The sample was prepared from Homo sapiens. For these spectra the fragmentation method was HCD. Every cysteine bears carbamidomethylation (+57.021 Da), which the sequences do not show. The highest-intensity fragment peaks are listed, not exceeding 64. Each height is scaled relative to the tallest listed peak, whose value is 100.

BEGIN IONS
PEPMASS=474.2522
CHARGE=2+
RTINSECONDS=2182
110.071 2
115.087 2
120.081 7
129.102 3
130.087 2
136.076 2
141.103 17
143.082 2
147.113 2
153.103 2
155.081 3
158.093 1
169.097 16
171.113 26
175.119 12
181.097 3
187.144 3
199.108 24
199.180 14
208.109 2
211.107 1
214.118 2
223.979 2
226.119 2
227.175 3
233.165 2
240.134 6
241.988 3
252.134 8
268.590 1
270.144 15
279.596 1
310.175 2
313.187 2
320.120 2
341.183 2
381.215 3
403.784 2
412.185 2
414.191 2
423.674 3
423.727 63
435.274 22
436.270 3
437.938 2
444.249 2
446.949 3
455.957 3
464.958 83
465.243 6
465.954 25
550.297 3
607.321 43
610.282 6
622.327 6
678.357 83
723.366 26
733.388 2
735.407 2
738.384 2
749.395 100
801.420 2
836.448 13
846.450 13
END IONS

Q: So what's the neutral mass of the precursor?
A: Evaluating 2 × (m/z − 1.00728) gives 946.490 Da.

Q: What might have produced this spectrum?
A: TPAAGDFIR
Certainty: 0.99
Could also be: nothing close

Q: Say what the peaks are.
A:
  175.119 y1
  435.274 y3
  550.297 y4
  607.321 y5
  678.357 y6
  749.395 y7
  846.450 y8
  423.727 y8++
  199.108 b2
  270.144 b3
  341.183 b4
  158.093 y1-NH3
  181.097 b2-H2O
  252.134 b3-H2O
  171.113 a2
  313.187 a4
  465.243 parent-H2O++
  115.087 AA-CO internal
  141.103 PA-CO internal
  143.082 AA internal
  169.097 PA internal
  240.134 PAA internal
  412.185 PAAGD internal
  120.081 F immonium

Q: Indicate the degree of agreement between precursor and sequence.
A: Theory gives m/z 474.2509; the error is then +2.8 ppm.

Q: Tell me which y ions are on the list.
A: y1, y3, y4, y5, y6, y7 and y8.

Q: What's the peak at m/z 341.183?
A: m/z 341.183 is due to b4, that is, the first 4 residues (TPAA), charge 1+.

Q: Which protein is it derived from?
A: Alpha-1,3-mannosyl-glycoprotein 4-beta-N-acetylglucosaminyltransferase B (MGAT4B, Q9UQ53), residues 429 to 437.